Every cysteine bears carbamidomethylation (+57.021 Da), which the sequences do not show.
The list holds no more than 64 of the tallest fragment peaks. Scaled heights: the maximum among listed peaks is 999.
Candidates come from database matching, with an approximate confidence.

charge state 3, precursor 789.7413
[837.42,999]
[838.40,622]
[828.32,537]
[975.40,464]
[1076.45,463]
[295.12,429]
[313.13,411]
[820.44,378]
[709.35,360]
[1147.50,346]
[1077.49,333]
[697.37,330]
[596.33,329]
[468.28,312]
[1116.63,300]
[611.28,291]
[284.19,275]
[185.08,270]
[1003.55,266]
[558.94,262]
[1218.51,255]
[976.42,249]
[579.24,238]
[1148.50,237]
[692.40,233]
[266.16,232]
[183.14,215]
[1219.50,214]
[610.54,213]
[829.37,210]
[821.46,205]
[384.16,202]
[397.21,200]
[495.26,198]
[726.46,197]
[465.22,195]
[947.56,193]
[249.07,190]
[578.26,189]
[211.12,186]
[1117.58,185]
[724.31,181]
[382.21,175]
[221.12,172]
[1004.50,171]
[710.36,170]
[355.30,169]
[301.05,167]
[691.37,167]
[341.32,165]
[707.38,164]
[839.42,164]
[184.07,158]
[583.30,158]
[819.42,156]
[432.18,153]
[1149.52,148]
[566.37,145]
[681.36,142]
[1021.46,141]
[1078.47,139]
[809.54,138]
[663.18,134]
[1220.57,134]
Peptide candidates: {"LPIGNTIQPSQAATFMNDAIEK(+8.01)": "99%"}
Modified residues: a heavy SILAC label on K22
Intensity explained: 61%
Bond coverage: 16 of 21
Residues whose order the peaks leave open: L1-P2, I3-N5, P9-S10, E21-K22
Explained peaks:
- a2, 183.14
- b2, 211.12
- y2, 284.19
- y3, 397.21
- y4, 468.28
- b5, 495.26
- b6-H2O, 578.26
- b6-NH3, 579.24
- y5, 583.30
- b6, 596.33
- b12^2, 611.28
- a7, 681.36
- b7-H2O, 691.37
- y6, 697.37
- b7, 709.35
- b7 13C, 710.36
- b8-H2O, 819.42
- b8-NH3, 820.44
- b8-NH3 13C, 821.46
- y7, 828.32
- y7 13C, 829.37
- b8, 837.42
- b8 13C, 838.40
- y8, 975.40
- y8 13C, 976.42
- b10-H2O, 1003.55
- b10, 1021.46
- y9, 1076.45
- y9 13C, 1077.49
- y10, 1147.50
- y10 13C, 1148.50
- y11, 1218.51
- y11 13C, 1219.50

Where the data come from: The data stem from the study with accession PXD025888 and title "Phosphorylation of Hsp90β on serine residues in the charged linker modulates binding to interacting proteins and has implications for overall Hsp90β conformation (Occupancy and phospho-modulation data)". The sample is from Homo sapiens. Instrument used: Orbitrap Fusion. Fragment masses are of low resolution, good to about 0.5 m/z.